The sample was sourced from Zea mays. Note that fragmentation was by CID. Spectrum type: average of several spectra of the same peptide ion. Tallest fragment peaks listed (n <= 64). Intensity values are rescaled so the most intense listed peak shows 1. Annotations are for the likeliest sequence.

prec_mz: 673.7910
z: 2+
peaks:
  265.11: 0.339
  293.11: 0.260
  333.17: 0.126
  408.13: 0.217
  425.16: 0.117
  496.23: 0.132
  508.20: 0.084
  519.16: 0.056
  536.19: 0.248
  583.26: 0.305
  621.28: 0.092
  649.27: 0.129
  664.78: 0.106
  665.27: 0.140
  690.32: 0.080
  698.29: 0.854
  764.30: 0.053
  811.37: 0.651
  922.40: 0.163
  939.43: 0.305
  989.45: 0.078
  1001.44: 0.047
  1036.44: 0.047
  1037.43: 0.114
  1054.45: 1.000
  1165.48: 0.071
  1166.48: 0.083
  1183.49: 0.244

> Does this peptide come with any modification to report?
No, none to report.

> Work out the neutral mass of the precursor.
1345.567 Da = 2 × (m/z − 1.00728).

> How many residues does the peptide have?
11 residues long.

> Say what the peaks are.
333.17 (y3) | 496.23 (y4) | 583.26 (y5) | 698.29 (y6) | 811.37 (y7) | 939.43 (y8) | 1054.45 (y9) | 1183.49 (y10) | 293.11 (b2) | 408.13 (b3) | 536.19 (b4) | 649.27 (b5) | 764.30 (b6) | 922.40 (y8-NH3) | 1036.44 (y9-H2O) | 1037.43 (y9-NH3) | 1165.48 (y10-H2O) | 519.16 (b4-NH3) | 265.11 (a2) | 508.20 (a4) | 621.28 (a5) | 664.78 (prec-H2O++) | 665.27 (prec-NH3++) | 1166.48 (y10-H2O isotope)

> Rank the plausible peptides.
YEDQIDSYGEK (99%)

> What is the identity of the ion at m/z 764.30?
The peak at m/z 764.30 is b6: the first 6 residues (YEDQID), charge 1+.

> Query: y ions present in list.
y3, y4, y5, y6, y7, y8, y9 and y10.

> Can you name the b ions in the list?
b2, b3, b4, b5 and b6.